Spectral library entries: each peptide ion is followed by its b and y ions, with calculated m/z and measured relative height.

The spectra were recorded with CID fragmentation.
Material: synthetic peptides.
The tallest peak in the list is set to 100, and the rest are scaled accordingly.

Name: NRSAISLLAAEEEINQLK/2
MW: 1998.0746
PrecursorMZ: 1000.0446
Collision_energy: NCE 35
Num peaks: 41
358.183 3 b3
388.255 7 y3
429.220 8 b4
499.293 3 b10²⁺
502.298 21 y4
537.277 2 y9²⁺
542.305 29 b5
563.814 7 b11²⁺
615.382 26 y5
628.336 10 b12²⁺
629.337 10 b6
629.338 10 y11²⁺
692.857 6 b13²⁺
729.396 8 y13²⁺
742.421 33 b7
744.425 25 y6
749.399 9 b14²⁺
785.938 1 y14²⁺
806.420 6 b15²⁺
821.457 5 y15²⁺
855.505 100 b8
870.450 41 b16²⁺
873.468 30 y7
926.542 95 b9
943.023 11 y17²⁺
1002.510 1 y8
1073.547 51 y9
1126.621 51 b11
1144.584 46 y10
1255.664 39 b12
1257.668 28 y11
1370.753 16 y12
1384.707 59 b13
1457.785 24 y13
1497.791 41 b14
1570.869 9 y14
1611.834 22 b15
1641.906 2 y15
1728.938 14 y16
1739.892 21 b16
1852.976 10 b17

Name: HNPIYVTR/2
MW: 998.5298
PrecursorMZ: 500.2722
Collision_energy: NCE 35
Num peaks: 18
175.119 1 y1
252.109 44 b2
276.167 1 y2
326.195 1 y5²⁺
349.162 1 b3
362.692 1 b6²⁺
374.721 1 y6²⁺
375.235 1 y3
413.216 1 b7²⁺
431.743 6 y7²⁺
462.246 1 b4
538.298 3 y4
625.309 1 b5
651.382 1 y5
724.378 1 b6
748.435 100 y6
825.425 1 b7
862.478 21 y7

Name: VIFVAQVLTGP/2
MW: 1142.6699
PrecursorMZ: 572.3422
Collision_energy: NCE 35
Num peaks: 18
173.092 2 y2
213.160 94 b2
274.140 3 y3
360.228 41 b3
387.224 12 y4
459.297 93 b4
486.292 56 y5
530.334 67 b5
614.351 26 y6
658.392 100 b6
685.388 49 y7
757.461 25 b7
784.456 33 y8
870.545 7 b8
931.525 87 y9
971.592 2 b9
1028.614 11 b10
1044.609 1 y10

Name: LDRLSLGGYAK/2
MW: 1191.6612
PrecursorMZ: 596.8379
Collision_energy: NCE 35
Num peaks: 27
218.150 8 y2
229.118 1 b2
248.132 1 y5²⁺
293.171 1 b5²⁺
304.674 1 y6²⁺
348.190 1 y7²⁺
381.213 5 y3
385.219 12 b3
404.732 1 y8²⁺
406.735 1 b8²⁺
438.235 6 y4
482.782 100 y9²⁺
495.256 19 y5
498.303 7 b4
523.785 4 b10²⁺
540.296 6 y10²⁺
585.336 7 b5
608.340 7 y6
695.372 9 y7
698.420 13 b6
755.441 7 b7
808.456 10 y8
812.462 17 b8
964.557 1 y9
975.526 40 b9
1046.563 58 b10
1079.584 1 y10

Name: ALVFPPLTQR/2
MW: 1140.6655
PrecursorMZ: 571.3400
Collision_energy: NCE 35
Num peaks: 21
175.119 1 y1
185.128 6 b2
284.197 27 b3
303.178 1 y2
307.685 1 y5²⁺
356.211 30 y6²⁺
404.225 5 y3
429.745 26 y7²⁺
431.265 29 b4
479.279 16 y8²⁺
517.309 1 y4
528.318 3 b5
535.821 1 y9²⁺
614.362 6 y5
625.371 1 b6
711.415 100 y6
738.455 2 b7
839.503 1 b8
858.483 25 y7
957.552 4 y8
967.561 1 b9

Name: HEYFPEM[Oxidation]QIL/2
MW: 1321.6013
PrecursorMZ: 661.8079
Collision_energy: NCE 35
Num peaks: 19
245.186 1 y2
267.109 1 b2
373.245 1 y3
402.172 1 b6²⁺
430.172 1 b3
475.689 1 b7²⁺
520.280 1 y4
539.719 10 b8²⁺
577.241 18 b4
596.261 100 b9²⁺
649.323 1 y5
674.293 1 b5
746.375 17 y6
803.336 2 b6
893.444 1 y7
950.371 2 b7
1056.507 1 y8
1078.430 6 b8
1191.514 1 b9

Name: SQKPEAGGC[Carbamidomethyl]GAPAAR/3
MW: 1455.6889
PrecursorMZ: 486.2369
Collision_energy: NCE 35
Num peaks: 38
159.100 1 y3²⁺
172.600 1 b3²⁺
175.119 1 y1
207.627 12 y4²⁺
216.098 9 b2
243.145 1 y5²⁺
246.156 1 y2
317.193 3 y3
321.166 1 b6²⁺
344.193 6 b3
349.677 1 b7²⁺
378.188 5 b8²⁺
380.182 5 y8²⁺
408.693 3 y9²⁺
414.246 100 y4
485.283 1 y5
486.714 1 b10²⁺
508.733 12 y11²⁺
542.305 46 y6
557.259 16 y12²⁺
570.288 3 b5
570.759 3 b12²⁺
606.277 1 b13²⁺
621.306 53 y13²⁺
641.325 6 b6
685.336 1 y14²⁺
698.347 5 b7
702.335 4 y7
755.368 6 b8
759.357 1 y8
816.378 1 y9
887.415 1 y10
915.399 11 b9
972.420 1 b10
1016.458 1 y11
1043.458 4 b11
1140.510 1 b12
1211.547 1 b13